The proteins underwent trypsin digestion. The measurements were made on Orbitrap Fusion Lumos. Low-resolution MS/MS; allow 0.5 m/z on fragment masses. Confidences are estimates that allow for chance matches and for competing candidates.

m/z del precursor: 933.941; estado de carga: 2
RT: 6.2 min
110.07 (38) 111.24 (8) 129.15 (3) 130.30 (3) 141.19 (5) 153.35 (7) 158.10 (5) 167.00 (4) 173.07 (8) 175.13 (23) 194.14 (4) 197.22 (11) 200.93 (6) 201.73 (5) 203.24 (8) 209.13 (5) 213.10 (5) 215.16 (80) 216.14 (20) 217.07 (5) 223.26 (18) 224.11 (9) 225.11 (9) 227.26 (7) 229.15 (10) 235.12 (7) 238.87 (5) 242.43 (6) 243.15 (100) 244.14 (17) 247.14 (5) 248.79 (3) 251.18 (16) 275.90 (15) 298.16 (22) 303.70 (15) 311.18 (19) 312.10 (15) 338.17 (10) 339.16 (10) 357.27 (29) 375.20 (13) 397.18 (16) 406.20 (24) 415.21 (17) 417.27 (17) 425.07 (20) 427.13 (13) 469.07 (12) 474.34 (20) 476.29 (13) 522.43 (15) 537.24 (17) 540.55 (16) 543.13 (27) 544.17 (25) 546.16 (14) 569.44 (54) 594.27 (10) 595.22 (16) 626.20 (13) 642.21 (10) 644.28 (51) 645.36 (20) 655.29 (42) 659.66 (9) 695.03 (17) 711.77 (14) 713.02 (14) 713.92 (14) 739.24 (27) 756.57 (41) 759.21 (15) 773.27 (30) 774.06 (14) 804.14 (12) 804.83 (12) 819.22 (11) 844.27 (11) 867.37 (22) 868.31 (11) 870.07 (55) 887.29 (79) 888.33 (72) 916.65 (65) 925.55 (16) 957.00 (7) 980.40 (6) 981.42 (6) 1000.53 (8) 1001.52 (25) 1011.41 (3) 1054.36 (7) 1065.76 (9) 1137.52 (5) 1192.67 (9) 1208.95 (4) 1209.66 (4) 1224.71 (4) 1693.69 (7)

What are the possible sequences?
ELLSDTAHLNETHC(+57.02)AR
Match probability: 0.99
Competing matches: none

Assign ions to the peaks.
y1+ +R 175.13
y3+ +C(+57.02)A 406.20
y4+ +H 543.13
y5+ +T 644.28
y6+ +E 773.27
y7+ +N 887.29
y8+ +L 1000.53
y9+ +H 1137.52
y9++ 569.44
y11++ +TA 655.29
y12++ +D 713.02
y13++ +S 756.57
b2+ +EL 243.15
b8+ 867.37
b9+ +L 980.40
y1-NH3+ 158.10
y2-NH3+ 229.15
y5-H2O+ 626.20
b3-H2O+ 338.17
a2+ 215.16
a4+ 415.21
imm H 110.07
y5+ isotope 645.36
b8+ isotope 868.31

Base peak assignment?
The signal at m/z 243.15 corresponds to b2+, namely the first 2 residues (EL), charge 1+.